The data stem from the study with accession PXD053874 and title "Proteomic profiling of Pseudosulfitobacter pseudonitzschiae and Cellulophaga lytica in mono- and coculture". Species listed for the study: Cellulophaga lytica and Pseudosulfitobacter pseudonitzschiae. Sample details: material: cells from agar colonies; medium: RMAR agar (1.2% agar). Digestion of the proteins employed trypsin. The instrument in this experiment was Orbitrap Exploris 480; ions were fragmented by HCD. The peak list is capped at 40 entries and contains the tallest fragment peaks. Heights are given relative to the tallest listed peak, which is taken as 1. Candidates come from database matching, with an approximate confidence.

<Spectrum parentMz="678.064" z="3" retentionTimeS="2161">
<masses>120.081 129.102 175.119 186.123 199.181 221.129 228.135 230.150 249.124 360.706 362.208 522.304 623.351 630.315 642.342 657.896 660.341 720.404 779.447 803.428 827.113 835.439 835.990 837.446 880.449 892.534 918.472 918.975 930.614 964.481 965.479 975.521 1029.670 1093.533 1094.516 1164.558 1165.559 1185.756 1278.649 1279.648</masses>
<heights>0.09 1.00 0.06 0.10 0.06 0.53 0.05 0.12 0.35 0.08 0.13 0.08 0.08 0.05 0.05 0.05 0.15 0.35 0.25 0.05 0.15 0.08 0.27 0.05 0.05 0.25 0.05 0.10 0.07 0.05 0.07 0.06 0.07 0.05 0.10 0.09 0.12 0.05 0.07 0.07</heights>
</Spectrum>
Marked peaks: 120.081 immonium F, 129.102 y_1-H2O, 221.129 a_2, 249.124 b_2, 362.208 b_3, 779.447 y_14++, 835.990 y_15++, 892.534 y_16++, 1029.670 y_9, 1185.756 y_11
Possible peptides:
#1 TFIINEEGVVTKVIDKVK | high
PTMs: none
Bond coverage: 5 of 17
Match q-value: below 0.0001
Protein match: thioredoxin-dependent peroxiredoxin (Celly_2734, F0RAI8)
Residues: 123-140
Taxon: Cellulophaga lytica
Precursor neutral mass: 2031.170 Da
Residues whose order the peaks leave open: T1-F2, N5-E7, G8-V9, V10-K18